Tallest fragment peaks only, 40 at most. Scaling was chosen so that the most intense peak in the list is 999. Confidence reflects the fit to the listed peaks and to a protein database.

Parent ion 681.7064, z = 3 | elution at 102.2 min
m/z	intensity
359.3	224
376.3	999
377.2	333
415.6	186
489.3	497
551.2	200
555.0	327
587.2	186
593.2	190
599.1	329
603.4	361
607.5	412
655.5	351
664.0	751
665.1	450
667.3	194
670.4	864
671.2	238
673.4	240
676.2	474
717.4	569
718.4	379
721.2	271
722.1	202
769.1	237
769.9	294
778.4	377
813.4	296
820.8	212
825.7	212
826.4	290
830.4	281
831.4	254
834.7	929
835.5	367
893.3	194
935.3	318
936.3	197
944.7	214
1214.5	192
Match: GRDTLQEANDILNNLK[TMT6plex] [0.99]
Modified residues: a TMT 6/10/11-plex tag on K16
Chemical formula: C83[13C]4H148N25[15N]O30
Calculated monoisotopic mass: 2042.0959 Da
Precursor mass error: +0.7 ppm
Share of listed intensity explained: 47%
Source protein: Laminin subunit gamma-1 (LAMC1, P11047)
Position in protein: 1356-1371
Order taken from the database: G1-A8, N9-D10
Assignments: 359.3 y4++ or y1-NH3 | 376.3 y1 | 377.2 y1 iso1 | 489.3 y2 | 551.2 b10++ | 587.2 y8++ | 603.4 y3 | 607.5 b11++ | 664.0 b12++ | 717.4 y4 | 721.2 b13++ | 778.4 b14++ | 813.4 y5-NH3 | 830.4 y5 | 834.7 b15++

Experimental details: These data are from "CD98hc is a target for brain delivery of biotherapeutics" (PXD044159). Origin (species): Homo sapiens. Enzymatic digestion was performed using trypsin. Acquisition details: instrument Orbitrap Fusion, fragmentation CID. Fragments were measured at unit resolution, so match them within 0.5 m/z.